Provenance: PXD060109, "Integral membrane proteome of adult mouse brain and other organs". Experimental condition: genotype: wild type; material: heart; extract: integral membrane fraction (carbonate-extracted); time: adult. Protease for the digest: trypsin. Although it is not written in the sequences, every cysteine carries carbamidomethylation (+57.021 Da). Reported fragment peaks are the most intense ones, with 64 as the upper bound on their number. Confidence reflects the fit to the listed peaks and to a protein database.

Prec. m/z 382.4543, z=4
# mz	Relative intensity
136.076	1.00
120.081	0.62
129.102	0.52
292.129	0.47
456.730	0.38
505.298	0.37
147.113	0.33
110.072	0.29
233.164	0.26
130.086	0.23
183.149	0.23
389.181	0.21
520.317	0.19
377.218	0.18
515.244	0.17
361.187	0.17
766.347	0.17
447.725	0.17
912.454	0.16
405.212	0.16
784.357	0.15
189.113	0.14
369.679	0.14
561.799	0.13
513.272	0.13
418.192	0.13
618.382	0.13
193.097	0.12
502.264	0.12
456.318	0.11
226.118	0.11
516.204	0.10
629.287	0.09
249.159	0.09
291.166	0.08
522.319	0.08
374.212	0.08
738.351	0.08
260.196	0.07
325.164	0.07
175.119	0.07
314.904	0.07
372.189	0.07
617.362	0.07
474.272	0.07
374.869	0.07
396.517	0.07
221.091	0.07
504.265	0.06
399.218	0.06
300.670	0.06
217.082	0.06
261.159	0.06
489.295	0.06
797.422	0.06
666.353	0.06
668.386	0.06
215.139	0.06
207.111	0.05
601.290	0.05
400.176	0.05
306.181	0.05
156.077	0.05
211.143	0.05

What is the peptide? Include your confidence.
AGYIPIDEDRLHK 98%

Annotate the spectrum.
y1 = 147.113; y5 = 668.386; y6 = 797.422; y6++ = 399.218; y7 = 912.454; y7++ = 456.730; y8++ = 513.272; y9++ = 561.799; y9+++ = 374.869; b3 = 292.129; b4 = 405.212; b5 = 502.264; y1-H2O = 129.102; y1-NH3 = 130.086; y7-H2O++ = 447.725; y8-H2O++ = 504.265; a4 = 377.218; a5 = 474.272; int DEDR = 516.204; imm H = 110.072; imm Y = 136.076